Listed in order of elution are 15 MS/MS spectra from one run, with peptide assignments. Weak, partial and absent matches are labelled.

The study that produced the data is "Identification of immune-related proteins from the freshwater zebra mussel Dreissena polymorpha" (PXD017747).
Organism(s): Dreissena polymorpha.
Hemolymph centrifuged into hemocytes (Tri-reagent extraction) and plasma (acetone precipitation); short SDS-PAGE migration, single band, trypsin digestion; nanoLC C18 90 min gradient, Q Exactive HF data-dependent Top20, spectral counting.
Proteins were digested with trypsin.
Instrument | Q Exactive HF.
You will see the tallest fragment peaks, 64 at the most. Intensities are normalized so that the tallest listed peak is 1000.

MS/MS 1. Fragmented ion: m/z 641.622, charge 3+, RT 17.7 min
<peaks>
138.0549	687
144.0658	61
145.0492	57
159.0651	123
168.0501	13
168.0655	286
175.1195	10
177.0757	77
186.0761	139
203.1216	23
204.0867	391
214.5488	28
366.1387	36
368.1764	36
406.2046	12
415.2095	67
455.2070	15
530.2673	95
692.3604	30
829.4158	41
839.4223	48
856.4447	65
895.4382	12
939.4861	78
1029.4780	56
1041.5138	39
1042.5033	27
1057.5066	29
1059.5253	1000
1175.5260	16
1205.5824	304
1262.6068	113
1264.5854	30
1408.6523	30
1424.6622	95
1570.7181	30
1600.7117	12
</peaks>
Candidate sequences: none found

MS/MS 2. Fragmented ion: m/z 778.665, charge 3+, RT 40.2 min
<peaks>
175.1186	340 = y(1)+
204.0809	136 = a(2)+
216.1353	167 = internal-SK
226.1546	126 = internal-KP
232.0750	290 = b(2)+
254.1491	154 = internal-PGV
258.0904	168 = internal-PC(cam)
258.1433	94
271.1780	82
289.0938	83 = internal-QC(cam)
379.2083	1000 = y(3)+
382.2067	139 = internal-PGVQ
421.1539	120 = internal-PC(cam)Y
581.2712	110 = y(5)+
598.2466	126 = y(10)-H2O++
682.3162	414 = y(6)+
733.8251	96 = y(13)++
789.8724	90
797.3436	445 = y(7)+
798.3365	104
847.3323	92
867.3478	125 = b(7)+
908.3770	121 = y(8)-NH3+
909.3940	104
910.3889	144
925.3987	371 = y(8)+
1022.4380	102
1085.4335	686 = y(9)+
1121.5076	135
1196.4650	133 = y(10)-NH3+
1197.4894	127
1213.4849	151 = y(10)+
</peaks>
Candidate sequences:
- C(cam)ASKPC(cam)YPGVQC(cam)QDTSDGFR isolated at M+1 (confident, 99%)
Modified residues: carbamidomethylation on C1, carbamidomethylation on C6 and carbamidomethylation on C12 | Molecular formula: C95H145N29O34S3 | Theoretical neutral mass: 2331.9671 Da | Cleavages seen: 10 of 19 | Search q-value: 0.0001 | Stretches of unproven order: C1-A2, S3-Y7, P8-V10, S16-D17, G18-F19

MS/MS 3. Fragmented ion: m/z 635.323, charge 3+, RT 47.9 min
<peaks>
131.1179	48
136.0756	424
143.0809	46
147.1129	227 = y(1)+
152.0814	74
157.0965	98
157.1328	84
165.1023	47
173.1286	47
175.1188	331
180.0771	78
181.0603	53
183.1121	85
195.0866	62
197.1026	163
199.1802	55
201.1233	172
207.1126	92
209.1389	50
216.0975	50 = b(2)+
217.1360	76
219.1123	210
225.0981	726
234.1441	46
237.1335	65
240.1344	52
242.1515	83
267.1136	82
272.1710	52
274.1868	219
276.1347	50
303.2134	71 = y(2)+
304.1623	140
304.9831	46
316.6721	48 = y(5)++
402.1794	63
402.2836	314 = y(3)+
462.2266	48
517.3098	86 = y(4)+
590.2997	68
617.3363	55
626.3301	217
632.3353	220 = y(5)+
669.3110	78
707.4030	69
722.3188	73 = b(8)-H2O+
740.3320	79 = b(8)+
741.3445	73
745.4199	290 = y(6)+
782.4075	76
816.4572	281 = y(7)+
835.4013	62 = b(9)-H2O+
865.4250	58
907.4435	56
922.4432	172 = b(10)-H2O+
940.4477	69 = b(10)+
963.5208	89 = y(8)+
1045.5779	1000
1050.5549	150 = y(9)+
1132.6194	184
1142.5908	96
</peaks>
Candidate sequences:
- SQTGHGTAISFALDDVRK isolated at M+1 (probable, 90%)
Modified residues: none | Molecular formula: C81H131N25O28 | Theoretical neutral mass: 1901.9595 Da | Cleavages seen: 11 of 17 | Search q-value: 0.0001 | Stretches of unproven order: S1-Q2, T3-A8

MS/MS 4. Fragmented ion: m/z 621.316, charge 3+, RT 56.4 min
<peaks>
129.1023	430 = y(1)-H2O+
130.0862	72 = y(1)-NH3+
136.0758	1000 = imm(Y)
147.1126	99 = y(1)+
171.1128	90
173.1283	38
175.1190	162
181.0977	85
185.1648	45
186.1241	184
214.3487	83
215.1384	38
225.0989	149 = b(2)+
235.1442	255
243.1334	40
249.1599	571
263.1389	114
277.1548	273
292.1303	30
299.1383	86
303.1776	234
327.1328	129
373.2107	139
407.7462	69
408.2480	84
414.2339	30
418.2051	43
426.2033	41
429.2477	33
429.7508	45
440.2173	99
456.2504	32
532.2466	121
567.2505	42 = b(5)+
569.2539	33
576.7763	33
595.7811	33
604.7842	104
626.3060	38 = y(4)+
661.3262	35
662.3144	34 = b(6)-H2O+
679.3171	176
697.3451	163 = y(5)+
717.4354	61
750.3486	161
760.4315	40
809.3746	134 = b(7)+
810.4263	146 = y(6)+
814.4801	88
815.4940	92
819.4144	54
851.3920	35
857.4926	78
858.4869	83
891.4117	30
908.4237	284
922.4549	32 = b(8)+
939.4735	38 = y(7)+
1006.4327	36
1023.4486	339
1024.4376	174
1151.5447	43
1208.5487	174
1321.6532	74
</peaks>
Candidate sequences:
- SHNLDLELEIAC(cam)YRK isolated at M+1 (confident, 99%)
Modified residues: carbamidomethylation on C12 | Molecular formula: C80H129N23O26S | Theoretical neutral mass: 1859.9200 Da | Cleavages seen: 8 of 14 | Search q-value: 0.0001 | Stretches of unproven order: S1-H2, N3-D5, L6-E7, C12-R14

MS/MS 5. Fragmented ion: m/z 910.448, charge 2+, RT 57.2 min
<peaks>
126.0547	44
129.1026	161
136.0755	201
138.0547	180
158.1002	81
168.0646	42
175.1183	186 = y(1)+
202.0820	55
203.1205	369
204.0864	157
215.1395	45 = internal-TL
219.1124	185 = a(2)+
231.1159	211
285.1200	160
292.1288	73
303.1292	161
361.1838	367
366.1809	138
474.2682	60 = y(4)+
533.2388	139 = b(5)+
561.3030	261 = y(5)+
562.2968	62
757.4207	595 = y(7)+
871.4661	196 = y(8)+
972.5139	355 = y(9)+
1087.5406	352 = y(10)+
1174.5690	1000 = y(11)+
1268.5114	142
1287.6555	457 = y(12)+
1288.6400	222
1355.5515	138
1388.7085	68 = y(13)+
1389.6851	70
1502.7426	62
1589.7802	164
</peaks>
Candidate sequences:
- M(ox)VANTLSDTNPVSVGE(me)R (unlikely, 35%)
- something unlisted (likely, 65%)

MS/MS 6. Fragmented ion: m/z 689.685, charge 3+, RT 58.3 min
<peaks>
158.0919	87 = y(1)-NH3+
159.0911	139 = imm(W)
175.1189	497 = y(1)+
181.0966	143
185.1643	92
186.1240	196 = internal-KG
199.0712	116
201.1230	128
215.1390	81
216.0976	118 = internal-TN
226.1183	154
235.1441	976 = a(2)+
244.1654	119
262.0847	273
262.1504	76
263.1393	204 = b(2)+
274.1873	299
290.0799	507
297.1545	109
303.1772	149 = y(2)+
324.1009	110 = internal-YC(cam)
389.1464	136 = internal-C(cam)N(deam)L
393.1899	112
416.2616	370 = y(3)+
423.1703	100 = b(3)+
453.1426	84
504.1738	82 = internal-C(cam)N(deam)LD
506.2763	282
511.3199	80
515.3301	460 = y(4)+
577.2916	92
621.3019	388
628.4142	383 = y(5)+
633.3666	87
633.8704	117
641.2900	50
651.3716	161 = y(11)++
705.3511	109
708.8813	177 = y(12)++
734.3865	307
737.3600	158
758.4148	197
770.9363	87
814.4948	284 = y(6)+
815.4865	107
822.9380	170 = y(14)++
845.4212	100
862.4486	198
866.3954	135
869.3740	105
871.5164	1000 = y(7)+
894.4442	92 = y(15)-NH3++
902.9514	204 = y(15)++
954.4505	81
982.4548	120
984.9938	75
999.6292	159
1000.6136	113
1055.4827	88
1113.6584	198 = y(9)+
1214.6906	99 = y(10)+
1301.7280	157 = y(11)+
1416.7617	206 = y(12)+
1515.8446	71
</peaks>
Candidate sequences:
- VYC(cam)N(deam)LDSTNKGWIVIQR (probable, 90%)
Modified residues: carbamidomethylation on C3 and deamidation on N4 | Molecular formula: C91H143N25O28S | Theoretical neutral mass: 2066.0255 Da | Cleavages seen: 13 of 16 | Stretches of unproven order: V1-Y2, N4-L5, N9-K10

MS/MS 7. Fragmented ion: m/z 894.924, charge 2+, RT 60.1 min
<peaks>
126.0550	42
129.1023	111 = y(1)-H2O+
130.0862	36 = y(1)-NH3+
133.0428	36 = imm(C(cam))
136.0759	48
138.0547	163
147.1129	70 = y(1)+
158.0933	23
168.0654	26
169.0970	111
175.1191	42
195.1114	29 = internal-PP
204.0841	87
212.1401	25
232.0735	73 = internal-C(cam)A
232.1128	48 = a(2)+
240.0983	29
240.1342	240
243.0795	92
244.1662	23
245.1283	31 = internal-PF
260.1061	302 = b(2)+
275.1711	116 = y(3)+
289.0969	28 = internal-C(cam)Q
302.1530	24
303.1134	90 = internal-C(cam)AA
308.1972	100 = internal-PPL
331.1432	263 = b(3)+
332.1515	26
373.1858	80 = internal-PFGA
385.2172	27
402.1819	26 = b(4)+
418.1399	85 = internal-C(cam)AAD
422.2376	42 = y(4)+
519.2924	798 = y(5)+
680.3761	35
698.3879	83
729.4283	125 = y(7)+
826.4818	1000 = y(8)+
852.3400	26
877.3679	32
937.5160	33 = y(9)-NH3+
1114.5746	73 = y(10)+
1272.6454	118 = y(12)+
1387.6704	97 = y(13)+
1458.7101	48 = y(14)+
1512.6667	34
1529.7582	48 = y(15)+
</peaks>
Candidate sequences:
- VC(cam)AADGTC(cam)QPPLPFGAK (confident, 99%)
Modified residues: carbamidomethylation on C2 and carbamidomethylation on C8 | Molecular formula: C77H121N21O24S2 | Theoretical neutral mass: 1787.8335 Da | Cleavages seen: 11 of 16 | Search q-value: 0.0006 | Specificity: one end was not made by the enzyme | Stretches of unproven order: V1-C2, G6-T7, C8-Q9, P11-L12, G15-A16

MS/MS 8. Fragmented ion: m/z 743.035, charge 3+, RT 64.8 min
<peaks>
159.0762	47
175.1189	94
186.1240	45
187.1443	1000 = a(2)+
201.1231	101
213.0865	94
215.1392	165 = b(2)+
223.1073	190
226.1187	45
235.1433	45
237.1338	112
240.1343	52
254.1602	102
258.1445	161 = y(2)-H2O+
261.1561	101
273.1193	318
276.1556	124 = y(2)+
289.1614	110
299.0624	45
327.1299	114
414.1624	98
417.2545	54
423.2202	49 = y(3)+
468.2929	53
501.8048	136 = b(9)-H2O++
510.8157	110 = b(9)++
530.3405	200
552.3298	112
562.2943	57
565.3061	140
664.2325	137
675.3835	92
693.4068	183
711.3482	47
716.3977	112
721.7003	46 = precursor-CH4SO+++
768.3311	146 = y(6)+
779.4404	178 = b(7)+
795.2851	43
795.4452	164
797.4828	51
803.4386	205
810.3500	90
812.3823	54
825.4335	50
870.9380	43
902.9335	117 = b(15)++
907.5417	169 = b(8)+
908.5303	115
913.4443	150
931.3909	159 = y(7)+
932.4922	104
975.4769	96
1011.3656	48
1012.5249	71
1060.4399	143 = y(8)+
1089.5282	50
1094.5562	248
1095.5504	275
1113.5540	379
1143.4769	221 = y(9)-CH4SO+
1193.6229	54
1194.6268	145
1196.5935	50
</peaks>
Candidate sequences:
- TLPK(fo)PVDKLM(ox)EYAC(cam)NFEK (unlikely, 35%)
- TLPKPVDK(fo)LM(ox)EYAC(cam)NFEK (unlikely, 30%)
- T(fo)LPKPVDKLM(ox)EYAC(cam)NFEK (unlikely, 10%)
- (fo)-TLPKPVDKLM(ox)EYAC(cam)NFEK (unlikely, 5%)
- something unlisted (unlikely, 20%)
These differ only in where the modification sits.

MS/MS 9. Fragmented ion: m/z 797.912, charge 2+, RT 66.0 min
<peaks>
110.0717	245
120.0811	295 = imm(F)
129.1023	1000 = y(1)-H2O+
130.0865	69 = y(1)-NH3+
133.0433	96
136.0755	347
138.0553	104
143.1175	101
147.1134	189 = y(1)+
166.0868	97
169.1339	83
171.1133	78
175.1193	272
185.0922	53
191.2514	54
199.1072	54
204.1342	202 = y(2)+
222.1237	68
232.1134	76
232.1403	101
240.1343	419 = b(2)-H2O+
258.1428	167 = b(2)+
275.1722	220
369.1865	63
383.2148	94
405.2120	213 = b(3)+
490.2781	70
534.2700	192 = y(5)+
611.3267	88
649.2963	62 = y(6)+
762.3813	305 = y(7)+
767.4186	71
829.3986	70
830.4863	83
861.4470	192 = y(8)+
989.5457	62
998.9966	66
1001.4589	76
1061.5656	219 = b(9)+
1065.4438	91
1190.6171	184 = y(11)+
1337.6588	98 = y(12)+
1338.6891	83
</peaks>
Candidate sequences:
- EKFESLVLDC(pam)VGGK (likely, 70%)
- something unlisted (unlikely, 30%)

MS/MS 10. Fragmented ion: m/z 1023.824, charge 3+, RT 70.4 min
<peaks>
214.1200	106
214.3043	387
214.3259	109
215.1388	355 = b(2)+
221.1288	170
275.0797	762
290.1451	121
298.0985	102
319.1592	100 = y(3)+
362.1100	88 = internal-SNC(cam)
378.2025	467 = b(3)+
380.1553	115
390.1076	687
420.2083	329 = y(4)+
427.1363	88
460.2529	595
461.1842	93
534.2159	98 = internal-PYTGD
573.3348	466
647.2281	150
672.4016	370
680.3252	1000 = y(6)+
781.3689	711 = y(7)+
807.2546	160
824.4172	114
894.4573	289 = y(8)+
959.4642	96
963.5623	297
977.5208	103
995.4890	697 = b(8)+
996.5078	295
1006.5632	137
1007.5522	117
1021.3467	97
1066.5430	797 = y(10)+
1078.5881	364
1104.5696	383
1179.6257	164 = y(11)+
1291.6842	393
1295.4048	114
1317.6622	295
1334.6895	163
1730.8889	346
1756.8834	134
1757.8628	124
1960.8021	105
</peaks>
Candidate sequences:
- TLYINM(ox)KDPTTAYSNC(cam)IATITPYTGDK isolated at M+1 (likely, 70%)
- TLYIN(deam)M(ox)KDPTTAYSNC(cam)IATITPYTGDK (unlikely, 10%)
- TLYINM(ox)KDPTTAYSN(deam)C(cam)IATITPYTGDK (unlikely, 10%)
A deamidated peptide is hard to tell from a heavier isotope of the unmodified one.

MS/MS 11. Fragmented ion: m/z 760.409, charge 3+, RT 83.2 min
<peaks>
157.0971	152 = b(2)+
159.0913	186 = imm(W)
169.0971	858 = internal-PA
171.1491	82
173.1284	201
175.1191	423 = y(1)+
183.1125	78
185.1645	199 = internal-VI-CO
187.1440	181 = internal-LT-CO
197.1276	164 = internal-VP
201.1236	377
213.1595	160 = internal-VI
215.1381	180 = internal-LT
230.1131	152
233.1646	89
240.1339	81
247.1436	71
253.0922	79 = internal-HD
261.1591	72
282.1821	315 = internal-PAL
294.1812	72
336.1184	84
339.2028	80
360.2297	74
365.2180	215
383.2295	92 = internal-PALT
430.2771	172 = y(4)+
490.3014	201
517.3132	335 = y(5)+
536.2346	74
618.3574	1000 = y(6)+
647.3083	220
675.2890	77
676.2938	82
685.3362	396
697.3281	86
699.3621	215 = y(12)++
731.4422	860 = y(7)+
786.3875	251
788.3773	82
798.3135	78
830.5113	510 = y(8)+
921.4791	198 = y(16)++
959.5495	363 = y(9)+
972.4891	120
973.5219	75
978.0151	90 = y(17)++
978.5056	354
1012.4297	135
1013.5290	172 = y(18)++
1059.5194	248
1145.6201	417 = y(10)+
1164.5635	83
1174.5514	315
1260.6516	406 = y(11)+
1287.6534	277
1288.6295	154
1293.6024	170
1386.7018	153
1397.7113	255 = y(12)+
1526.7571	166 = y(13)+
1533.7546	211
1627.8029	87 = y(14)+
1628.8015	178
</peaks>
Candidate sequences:
- GVPALTITEHDWEVITSGVVR (likely, 75%)
- something unlisted (unlikely, 25%)

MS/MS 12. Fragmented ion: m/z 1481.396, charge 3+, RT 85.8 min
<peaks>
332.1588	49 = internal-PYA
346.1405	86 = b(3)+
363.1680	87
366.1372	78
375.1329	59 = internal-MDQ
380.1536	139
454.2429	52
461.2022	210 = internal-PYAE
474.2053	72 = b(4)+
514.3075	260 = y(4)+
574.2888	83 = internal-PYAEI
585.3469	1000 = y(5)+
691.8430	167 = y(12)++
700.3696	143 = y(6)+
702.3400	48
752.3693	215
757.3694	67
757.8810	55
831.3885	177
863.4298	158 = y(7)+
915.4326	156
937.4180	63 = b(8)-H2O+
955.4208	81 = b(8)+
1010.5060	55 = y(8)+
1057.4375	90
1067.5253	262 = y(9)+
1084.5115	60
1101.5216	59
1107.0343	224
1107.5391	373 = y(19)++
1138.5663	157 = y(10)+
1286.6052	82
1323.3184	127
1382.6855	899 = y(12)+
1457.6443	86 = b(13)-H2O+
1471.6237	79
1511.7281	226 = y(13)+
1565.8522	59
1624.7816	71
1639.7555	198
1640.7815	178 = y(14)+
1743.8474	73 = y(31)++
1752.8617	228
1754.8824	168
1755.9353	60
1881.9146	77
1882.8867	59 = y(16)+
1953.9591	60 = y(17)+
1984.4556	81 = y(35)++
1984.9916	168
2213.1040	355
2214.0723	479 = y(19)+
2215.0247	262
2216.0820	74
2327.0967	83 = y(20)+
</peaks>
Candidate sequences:
- VMDQPPTWGNVYSVQGNLQLPYAEIQ(deam)EPFAGFYDAPNKR isolated at M+1 (unlikely, 35%)
- VMDQPPTWGNVYSVQGN(deam)LQLPYAEIQEPFAGFYDAPNKR isolated at M+1 (unlikely, 30%)
- VMDQPPTWGN(deam)VYSVQGNLQLPYAEIQEPFAGFYDAPNKR isolated at M+1 (unlikely, 10%)
- VMDQPPTWGNVYSVQ(deam)GNLQLPYAEIQEPFAGFYDAPNKR isolated at M+1 (unlikely, 5%)
- something unlisted (unlikely, 20%)

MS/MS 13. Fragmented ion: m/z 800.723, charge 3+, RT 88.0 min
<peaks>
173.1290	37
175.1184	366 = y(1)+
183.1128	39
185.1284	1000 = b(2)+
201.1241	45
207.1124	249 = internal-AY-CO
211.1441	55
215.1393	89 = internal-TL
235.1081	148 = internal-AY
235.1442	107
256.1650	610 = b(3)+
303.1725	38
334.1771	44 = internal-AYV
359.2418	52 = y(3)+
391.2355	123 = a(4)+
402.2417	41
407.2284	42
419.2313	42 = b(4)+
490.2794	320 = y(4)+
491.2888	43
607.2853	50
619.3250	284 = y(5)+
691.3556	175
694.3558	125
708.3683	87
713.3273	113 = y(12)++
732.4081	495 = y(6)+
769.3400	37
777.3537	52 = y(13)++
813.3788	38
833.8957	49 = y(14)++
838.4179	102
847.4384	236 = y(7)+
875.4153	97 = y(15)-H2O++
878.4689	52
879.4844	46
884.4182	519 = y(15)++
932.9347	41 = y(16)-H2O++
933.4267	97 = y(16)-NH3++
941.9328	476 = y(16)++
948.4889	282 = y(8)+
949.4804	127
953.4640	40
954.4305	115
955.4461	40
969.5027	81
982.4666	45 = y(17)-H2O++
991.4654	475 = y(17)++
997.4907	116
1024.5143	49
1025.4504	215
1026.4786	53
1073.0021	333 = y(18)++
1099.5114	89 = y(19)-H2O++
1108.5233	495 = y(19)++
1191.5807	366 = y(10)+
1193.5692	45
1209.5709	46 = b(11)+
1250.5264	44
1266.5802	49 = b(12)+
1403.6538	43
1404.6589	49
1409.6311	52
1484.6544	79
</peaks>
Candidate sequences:
- ALAYVDTLQPDGWTDIEMALR plus a sodium ion in place of a proton (+21.982 Da), site not determined (probable, 90%)

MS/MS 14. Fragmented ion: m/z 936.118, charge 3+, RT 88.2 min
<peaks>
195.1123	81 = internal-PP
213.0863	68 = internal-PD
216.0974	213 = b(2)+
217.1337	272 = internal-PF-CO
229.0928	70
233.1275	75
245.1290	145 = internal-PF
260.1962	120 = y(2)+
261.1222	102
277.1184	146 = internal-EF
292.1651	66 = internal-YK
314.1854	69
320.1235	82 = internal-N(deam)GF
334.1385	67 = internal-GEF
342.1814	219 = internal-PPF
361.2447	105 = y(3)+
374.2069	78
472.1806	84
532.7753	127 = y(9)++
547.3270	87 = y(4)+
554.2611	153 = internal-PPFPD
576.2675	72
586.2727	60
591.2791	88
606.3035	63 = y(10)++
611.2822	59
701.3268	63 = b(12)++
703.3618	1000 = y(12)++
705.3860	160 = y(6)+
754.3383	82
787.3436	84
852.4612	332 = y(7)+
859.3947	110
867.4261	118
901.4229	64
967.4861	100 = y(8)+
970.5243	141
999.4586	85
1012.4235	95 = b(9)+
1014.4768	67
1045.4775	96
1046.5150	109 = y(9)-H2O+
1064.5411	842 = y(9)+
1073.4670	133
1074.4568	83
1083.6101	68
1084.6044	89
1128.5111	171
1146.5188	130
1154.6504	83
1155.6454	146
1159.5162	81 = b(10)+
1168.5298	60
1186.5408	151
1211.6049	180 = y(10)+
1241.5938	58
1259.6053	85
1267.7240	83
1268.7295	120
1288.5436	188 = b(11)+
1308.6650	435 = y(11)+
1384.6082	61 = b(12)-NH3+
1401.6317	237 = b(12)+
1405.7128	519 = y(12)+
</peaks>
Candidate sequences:
- SQN(deam)GFYKGEFELPPFPDFGTWTIK (probable, 90%)
Modified residues: deamidation on N3 | Molecular formula: C135H184N28O38 | Theoretical neutral mass: 2805.3326 Da | Cleavages seen: 14 of 23 | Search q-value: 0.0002 | Stretches of unproven order: S1-Q2, N3-E9, G19-T20, I23-K24

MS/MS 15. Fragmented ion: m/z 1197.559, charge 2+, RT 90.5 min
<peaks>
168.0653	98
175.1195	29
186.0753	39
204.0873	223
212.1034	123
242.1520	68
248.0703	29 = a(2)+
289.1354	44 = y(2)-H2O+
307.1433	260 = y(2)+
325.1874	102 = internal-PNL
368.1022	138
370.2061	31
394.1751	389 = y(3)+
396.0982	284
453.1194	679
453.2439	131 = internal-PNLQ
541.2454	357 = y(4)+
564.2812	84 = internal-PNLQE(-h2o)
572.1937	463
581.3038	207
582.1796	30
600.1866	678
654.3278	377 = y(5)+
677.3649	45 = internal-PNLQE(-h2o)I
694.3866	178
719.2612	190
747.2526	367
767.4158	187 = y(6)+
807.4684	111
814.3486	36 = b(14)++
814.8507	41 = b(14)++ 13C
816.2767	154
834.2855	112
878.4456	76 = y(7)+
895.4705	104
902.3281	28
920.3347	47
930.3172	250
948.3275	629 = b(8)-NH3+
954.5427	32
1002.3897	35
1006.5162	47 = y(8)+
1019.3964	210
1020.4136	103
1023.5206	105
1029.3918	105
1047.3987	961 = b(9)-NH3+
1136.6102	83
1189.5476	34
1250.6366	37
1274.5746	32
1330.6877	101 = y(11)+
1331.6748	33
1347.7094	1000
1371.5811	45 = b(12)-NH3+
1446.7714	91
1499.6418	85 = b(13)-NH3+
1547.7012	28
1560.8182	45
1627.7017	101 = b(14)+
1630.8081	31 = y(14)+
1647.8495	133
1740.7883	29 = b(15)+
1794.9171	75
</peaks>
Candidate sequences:
- C(cam)DHGFFSNVPNLQE(-h2o)ILFSC(cam)K (unlikely, 35%)
- something unlisted (likely, 65%)